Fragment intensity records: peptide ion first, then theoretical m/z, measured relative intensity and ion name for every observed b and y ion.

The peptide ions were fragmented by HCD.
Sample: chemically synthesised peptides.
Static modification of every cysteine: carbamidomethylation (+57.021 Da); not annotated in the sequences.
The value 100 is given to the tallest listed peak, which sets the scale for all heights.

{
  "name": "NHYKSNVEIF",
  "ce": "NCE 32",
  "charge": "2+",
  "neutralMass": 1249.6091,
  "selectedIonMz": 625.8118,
  "mz": [166.086, 252.109, 279.170, 372.675, 408.213, 415.172, 422.209, 486.730, 543.267, 568.790, 630.299, 744.342, 836.451, 843.411, 972.453, 999.515, 1085.537],
  "intensity": [46, 100, 46, 7, 52, 53, 23, 69, 28, 3, 6, 19, 5, 27, 91, 11, 7],
  "ion": ["y1", "b2", "y2", "b6++", "y3", "b3", "b7++", "b8++", "b4", "y9++", "b5", "b6", "y7", "b7", "b8", "y8", "b9"]
}

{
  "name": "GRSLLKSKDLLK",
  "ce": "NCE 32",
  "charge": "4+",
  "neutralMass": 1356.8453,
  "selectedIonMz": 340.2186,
  "mz": [147.113, 187.144, 214.130, 260.197, 301.162, 352.221, 371.732, 373.281, 414.246, 435.780, 488.308, 493.293, 527.330, 549.835, 616.403, 655.425, 703.435, 742.457, 831.530],
  "intensity": [59, 2, 42, 33, 91, 7, 7, 13, 100, 8, 17, 7, 28, 5, 5, 14, 28, 6, 5],
  "ion": ["y1", "y3++", "b2", "y2", "b3", "y6++", "b7++", "y3", "b4", "b8++", "y4", "b9++", "b5", "b10++", "y5", "b6", "y6", "b7", "y7"]
}

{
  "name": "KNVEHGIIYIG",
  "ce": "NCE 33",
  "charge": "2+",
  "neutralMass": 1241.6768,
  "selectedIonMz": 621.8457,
  "mz": [189.123, 243.145, 304.661, 333.172, 342.214, 352.187, 389.714, 446.256, 527.788, 584.330, 608.315, 665.337, 778.421, 891.505, 1000.546, 1054.568, 1114.589],
  "intensity": [46, 2, 6, 44, 3, 9, 100, 99, 48, 10, 17, 30, 65, 67, 2, 41, 3],
  "ion": ["y2", "b2", "b5++", "b6++", "b3", "y3", "b7++", "b8++", "b9++", "b10++", "b5", "b6", "b7", "b8", "y9", "b9", "y10"]
}

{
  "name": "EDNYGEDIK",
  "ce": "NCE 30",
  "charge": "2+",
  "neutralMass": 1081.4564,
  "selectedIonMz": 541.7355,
  "mz": [147.113, 245.077, 260.197, 359.120, 362.679, 375.224, 504.266, 561.288, 724.351, 838.394, 953.421],
  "intensity": [29, 10, 42, 7, 3, 18, 16, 100, 35, 18, 7],
  "ion": ["y1", "b2", "y2", "b3", "y6++", "y3", "y4", "y5", "y6", "y7", "y8"]
}

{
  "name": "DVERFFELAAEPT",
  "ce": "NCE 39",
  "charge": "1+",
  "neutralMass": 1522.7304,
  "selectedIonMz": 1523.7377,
  "mz": [215.103, 217.118, 344.145, 500.246, 647.315, 794.383, 923.426, 1107.547, 1178.584, 1180.600, 1307.627, 1408.711],
  "intensity": [100, 54, 65, 76, 21, 14, 92, 25, 14, 19, 59, 30],
  "ion": ["b2", "y2", "b3", "b4", "b5", "b6", "b7", "b9", "b10", "y10", "b11", "y12"]
}

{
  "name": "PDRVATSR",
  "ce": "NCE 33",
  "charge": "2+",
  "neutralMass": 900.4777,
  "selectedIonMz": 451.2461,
  "mz": [175.119, 213.087, 345.206, 363.199, 369.188, 402.720, 434.236, 533.304, 539.294, 640.341, 727.373],
  "intensity": [67, 12, 100, 10, 15, 12, 26, 47, 10, 10, 11],
  "ion": ["y1", "b2", "y6++", "y3", "b3", "y7++", "y4", "y5", "b5", "b6", "b7"]
}

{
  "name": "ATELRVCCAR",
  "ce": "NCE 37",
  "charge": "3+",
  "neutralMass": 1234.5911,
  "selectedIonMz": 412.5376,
  "mz": [173.092, 175.119, 246.156, 406.187, 411.197, 467.739, 532.260, 566.217, 582.784, 665.286],
  "intensity": [15, 57, 10, 20, 13, 100, 53, 44, 26, 53],
  "ion": ["b2", "y1", "y2", "y3", "y6++", "y7++", "y8++", "y4", "y9++", "y5"]
}

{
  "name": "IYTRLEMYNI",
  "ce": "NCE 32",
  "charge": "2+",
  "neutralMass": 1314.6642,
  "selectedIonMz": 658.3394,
  "mz": [132.102, 246.145, 277.155, 378.202, 388.719, 409.208, 454.239, 520.266, 534.303, 535.771, 647.388, 776.430, 907.471, 938.476, 1039.524, 1070.534, 1184.577, 1202.587],
  "intensity": [39, 41, 17, 2, 4, 4, 3, 14, 15, 8, 7, 91, 100, 4, 45, 86, 39, 14],
  "ion": ["y1", "y2", "b2", "b3", "b6++", "y3", "b7++", "y8++", "b4", "b8++", "b5", "b6", "b7", "y7", "y8", "b8", "b9", "y9"]
}

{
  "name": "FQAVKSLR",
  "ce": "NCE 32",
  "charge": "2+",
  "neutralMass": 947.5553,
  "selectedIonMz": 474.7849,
  "mz": [175.119, 252.169, 276.134, 288.203, 301.703, 337.221, 347.171, 375.235, 401.251, 503.330, 602.398, 673.436, 801.494],
  "intensity": [12, 2, 33, 2, 2, 7, 15, 15, 6, 30, 31, 100, 10],
  "ion": ["y1", "y4++", "b2", "y2", "y5++", "y6++", "b3", "y3", "y7++", "y4", "y5", "y6", "y7"]
}

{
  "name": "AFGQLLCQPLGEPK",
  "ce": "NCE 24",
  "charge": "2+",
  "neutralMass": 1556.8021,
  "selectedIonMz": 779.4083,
  "mz": [147.113, 219.113, 244.166, 276.134, 373.208, 404.193, 430.230, 464.731, 517.277, 521.273, 543.314, 577.816, 630.361, 640.366, 641.845, 670.356, 743.890, 768.425, 790.392, 918.450, 928.456, 1015.503, 1041.540, 1128.587, 1154.624, 1185.609, 1282.682, 1314.651, 1339.704],
  "intensity": [1, 19, 56, 5, 5, 26, 23, 1, 33, 2, 3, 5, 27, 56, 9, 23, 7, 24, 9, 16, 100, 1, 86, 7, 46, 3, 2, 17, 10],
  "ion": ["y1", "b2", "y2", "b3", "y3", "b4", "y4", "y8++", "b5", "y9++", "y5", "y10++", "b6", "y6", "y11++", "y12++", "y13++", "y7", "b7", "b8", "y8", "b9", "y9", "b10", "y10", "b11", "y11", "b12", "y12"]
}

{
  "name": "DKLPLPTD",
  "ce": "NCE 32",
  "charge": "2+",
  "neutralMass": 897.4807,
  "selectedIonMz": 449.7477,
  "mz": [134.045, 235.092, 244.129, 332.145, 357.213, 383.229, 445.229, 454.266, 542.282, 567.350, 655.366, 765.451],
  "intensity": [16, 42, 29, 100, 38, 3, 5, 35, 4, 85, 5, 3],
  "ion": ["y1", "y2", "b2", "y3", "b3", "b7++", "y4", "b4", "y5", "b5", "y6", "b7"]
}

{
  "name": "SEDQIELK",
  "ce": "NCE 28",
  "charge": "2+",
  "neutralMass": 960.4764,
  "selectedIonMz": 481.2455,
  "mz": [147.113, 217.082, 260.197, 332.109, 389.239, 460.167, 502.324, 573.251, 630.382, 702.294, 745.409, 874.452],
  "intensity": [10, 46, 16, 6, 13, 4, 15, 2, 12, 2, 100, 6],
  "ion": ["y1", "b2", "y2", "b3", "y3", "b4", "y4", "b5", "y5", "b6", "y6", "y7"]
}

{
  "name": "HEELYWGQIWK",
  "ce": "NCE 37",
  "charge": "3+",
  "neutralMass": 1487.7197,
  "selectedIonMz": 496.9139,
  "mz": [147.113, 267.109, 333.192, 396.151, 446.276, 509.235, 574.335, 631.356, 672.299, 817.436],
  "intensity": [30, 86, 77, 93, 20, 100, 2, 68, 34, 30],
  "ion": ["y1", "b2", "y2", "b3", "y3", "b4", "y4", "y5", "b5", "y6"]
}